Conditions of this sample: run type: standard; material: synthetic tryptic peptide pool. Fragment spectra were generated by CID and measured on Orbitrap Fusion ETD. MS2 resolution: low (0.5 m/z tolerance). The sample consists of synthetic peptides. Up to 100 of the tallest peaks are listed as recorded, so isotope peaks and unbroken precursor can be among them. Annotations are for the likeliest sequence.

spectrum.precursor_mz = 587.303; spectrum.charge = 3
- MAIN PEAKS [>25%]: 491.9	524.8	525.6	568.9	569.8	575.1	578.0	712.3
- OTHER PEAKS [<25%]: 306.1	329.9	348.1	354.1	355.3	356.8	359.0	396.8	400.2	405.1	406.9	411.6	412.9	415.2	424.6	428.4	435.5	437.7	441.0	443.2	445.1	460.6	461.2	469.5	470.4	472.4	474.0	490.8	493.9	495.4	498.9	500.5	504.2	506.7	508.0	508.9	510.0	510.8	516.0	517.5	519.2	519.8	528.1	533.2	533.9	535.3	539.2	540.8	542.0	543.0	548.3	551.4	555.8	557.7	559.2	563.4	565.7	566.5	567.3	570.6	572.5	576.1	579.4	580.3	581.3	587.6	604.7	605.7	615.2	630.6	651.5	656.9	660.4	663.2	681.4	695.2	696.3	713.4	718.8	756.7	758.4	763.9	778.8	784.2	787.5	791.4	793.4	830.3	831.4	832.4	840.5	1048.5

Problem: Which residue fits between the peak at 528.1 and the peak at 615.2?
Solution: Delta = 87.1; match: serine (S) (residue mass 87.0).

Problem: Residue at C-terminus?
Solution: Arginine (R).

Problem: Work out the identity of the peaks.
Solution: 400.2: y3 | 528.1: y4 | 615.2: y5 | 712.3: y6 | 840.5: y7 | 533.2: y9++ | 787.5: y13++ | 567.3: b5 | 695.2: b6 | 348.1: b6++ | 396.8: b7++ | 460.6: b8++ | 524.8: b9++ | 539.2: a5 | 581.3: prec-H2O+++ | 713.4: y6 isotope

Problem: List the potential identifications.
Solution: VSHRSQPQQPSQPQR
Reliability: secure

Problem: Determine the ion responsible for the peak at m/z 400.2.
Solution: Assignment for m/z 400.2: y3, i.e. the last 3 residues (PQR), charge 1+.

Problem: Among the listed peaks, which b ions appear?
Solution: b5, b6, b7, b8 and b9.